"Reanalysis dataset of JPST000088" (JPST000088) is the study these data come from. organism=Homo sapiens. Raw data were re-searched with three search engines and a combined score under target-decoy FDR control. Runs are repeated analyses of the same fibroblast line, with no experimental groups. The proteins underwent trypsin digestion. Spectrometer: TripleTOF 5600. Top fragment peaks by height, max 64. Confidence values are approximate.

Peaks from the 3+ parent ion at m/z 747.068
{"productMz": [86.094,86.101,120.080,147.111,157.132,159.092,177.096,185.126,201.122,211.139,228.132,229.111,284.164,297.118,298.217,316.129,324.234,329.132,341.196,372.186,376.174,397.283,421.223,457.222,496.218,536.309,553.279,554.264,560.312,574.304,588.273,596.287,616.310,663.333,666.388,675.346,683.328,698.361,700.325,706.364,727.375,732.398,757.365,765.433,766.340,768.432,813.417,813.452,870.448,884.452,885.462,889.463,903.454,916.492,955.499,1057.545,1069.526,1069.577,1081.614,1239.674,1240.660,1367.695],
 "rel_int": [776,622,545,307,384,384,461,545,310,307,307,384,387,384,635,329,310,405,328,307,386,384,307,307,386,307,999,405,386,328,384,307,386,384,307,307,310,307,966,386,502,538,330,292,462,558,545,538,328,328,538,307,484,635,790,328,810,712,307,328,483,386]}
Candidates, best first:
1) AIIVEFAQQGLNAALFYENK, confident
Mods: none; Formula: C104H159N25O30; Intensity explained: 29%; Cleavages seen: 10 of 19; From protein: Eukaryotic translation initiation factor 5B (EIF5B, O60841); Location: 793-812; Protein's organism: Homo sapiens; Measured neutral mass: 2238.182 Da; Order taken from the database: A1-I2, E5-Q8, Q9-L11, F16-N19
What each peak is: 147.11 y1, 700.33 y5, 813.42 y6, 884.45 y7, 955.50 y8, 1069.53 y9, 1367.70 y12, 185.13 b2, 298.22 b3, 397.28 b4, 372.19 y3-H2O, 675.35 y12-H2O^2, 157.13 a2, 86.09 immonium L/I, 120.08 immonium F